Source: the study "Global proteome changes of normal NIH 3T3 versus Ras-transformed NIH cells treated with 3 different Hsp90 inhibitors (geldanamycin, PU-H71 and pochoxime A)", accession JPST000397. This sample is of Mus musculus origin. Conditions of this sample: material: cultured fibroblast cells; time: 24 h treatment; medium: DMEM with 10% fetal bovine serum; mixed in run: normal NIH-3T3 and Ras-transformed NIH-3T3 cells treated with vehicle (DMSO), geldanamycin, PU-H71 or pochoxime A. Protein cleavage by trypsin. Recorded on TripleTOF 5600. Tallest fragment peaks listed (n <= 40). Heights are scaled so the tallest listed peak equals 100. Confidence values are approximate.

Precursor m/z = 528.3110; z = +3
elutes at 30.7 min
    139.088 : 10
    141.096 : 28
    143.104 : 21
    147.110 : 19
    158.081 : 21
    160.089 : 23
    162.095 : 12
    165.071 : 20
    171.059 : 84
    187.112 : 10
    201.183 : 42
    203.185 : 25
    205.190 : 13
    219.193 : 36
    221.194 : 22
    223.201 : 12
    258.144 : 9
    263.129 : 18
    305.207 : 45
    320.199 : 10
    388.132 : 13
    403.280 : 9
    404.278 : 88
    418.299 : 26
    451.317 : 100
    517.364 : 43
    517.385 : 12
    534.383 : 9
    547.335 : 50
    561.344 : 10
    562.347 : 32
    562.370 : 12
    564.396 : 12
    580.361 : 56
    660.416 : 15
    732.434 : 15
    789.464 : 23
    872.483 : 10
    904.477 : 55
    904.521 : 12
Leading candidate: [iTRAQ8plex]-AAERGDVEK[iTRAQ8plex], 85% / [iTRAQ8plex]-LELEEDVK[iTRAQ8plex], 5%
More than one sequence is compatible with the scan.
Chemical formula: C53[13C]14H115N19[15N]2O22; Monoisotopic mass: 1581.8936 Da; Bonds covered: 4 of 8; Protein: Uveal autoantigen with coiled-coil domains and ankyrin repeats (Uaca, Q8CGB3); Order not fixed by the main ion series: A1-R4, G5-D6
Ion assignments, taking the likeliest candidate:
    139.088 : 10 <unknown>
    141.096 : 28 <unknown>
    143.104 : 21 <unknown>
    147.110 : 19 <unknown>
    158.081 : 21 <unknown>
    160.089 : 23 <unknown>
    162.095 : 12 <unknown>
    165.071 : 20 <unknown>
    171.059 : 84 <unknown>
    187.112 : 10 <unknown>
    201.183 : 42 <unknown>
    203.185 : 25 <unknown>
    205.190 : 13 <unknown>
    219.193 : 36 <unknown>
    221.194 : 22 <unknown>
    223.201 : 12 <unknown>
    258.144 : 9 <unknown>
    263.129 : 18 <unknown>
    305.207 : 45 <unknown>
    320.199 : 10 <unknown>
    388.132 : 13 <unknown>
    403.280 : 9 <unknown>
    404.278 : 88 <unknown>
    418.299 : 26 <unknown>
    451.317 : 100 <y1+>
    517.364 : 43 <unknown>
    517.385 : 12 <unknown>
    534.383 : 9 <unknown>
    547.335 : 50 <unknown>
    561.344 : 10 <unknown>
    562.347 : 32 <y2-H2O+>
    562.370 : 12 <unknown>
    564.396 : 12 <unknown>
    580.361 : 56 <y2+>
    660.416 : 15 <unknown>
    732.434 : 15 <b4+>
    789.464 : 23 <unknown>
    872.483 : 10 <unknown>
    904.477 : 55 <b6+>
    904.521 : 12 <unknown>